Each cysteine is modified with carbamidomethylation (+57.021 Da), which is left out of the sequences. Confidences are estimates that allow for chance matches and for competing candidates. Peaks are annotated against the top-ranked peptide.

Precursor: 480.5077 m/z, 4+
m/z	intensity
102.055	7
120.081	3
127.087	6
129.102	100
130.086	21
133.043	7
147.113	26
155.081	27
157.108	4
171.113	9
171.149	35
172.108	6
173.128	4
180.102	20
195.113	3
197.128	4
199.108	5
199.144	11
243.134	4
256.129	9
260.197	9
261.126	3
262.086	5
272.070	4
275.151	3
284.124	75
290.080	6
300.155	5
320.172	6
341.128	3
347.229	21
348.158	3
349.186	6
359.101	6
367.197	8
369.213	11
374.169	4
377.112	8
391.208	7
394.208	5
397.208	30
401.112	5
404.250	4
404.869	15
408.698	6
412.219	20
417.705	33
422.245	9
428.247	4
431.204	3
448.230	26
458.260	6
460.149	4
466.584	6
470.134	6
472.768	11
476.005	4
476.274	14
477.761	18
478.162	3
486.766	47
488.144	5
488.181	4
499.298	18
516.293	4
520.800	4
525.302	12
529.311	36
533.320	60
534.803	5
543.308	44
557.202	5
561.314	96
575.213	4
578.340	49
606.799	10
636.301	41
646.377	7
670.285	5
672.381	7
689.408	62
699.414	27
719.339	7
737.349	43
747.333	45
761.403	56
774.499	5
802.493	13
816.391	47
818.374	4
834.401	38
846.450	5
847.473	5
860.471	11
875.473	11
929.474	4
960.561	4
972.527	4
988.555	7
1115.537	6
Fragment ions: 102.055 immonium E, 127.087 int PG-28, 129.102 y1-18, 130.086 y1-17, 133.043 immonium C(cam), 147.113 y1, 155.081 int PG, 171.113 int GL, 199.108 int PT, 243.134 int EL, 260.197 y2, 262.086 int TC, 272.070 int CE-18, 284.124 int PGE, 290.080 int CE, 300.155 int GEL, 320.172 b2, 347.229 y3, 359.101 int CES-18, 377.112 int CES, 391.208 b3, 397.208 int PGEL, 408.698 y7-18^2+, 412.219 int KPGE, 417.705 y7^2+, 422.245 b8^2+, 431.204 b4-17, 448.230 b4, 458.260 y4-18, 476.005 prec-18^4+, 476.274 y4, 477.761 b9-18^2+, 478.162 int TCES, 486.766 b9^2+, 488.181 int PTCE, 533.320 a5, 543.308 b10^2+, 561.314 b5, 575.213 int PTCES, 606.799 y11-18^2+, 636.301 y5, 672.381 b6-17, 689.408 b6, 719.339 y6-18, 737.349 y6, 816.391 y7-18, 834.401 y7, 929.474 y8-18, 972.527 b9, 1115.537 y10-18
Best candidate: RYAGLKPGELPTCESLK (confidence 0.99)
Formula: C84H139N23O26S | Calculated mass: 1917.9982 Da | Explained intensity: 66% | Bonds covered: 14 of 16 | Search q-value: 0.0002 | Protein match: Phosphoglycerate mutase 2 (PGAM2, P15259) | Residues: 141-157 | Organism: Homo sapiens | Neutral mass: 1918.002 Da | Order taken from the database: R1-Y2, P7-G8

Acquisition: Taxonomy: Homo sapiens. Enzymatic digestion was performed using trypsin. Acquisition: HCD on Q Exactive.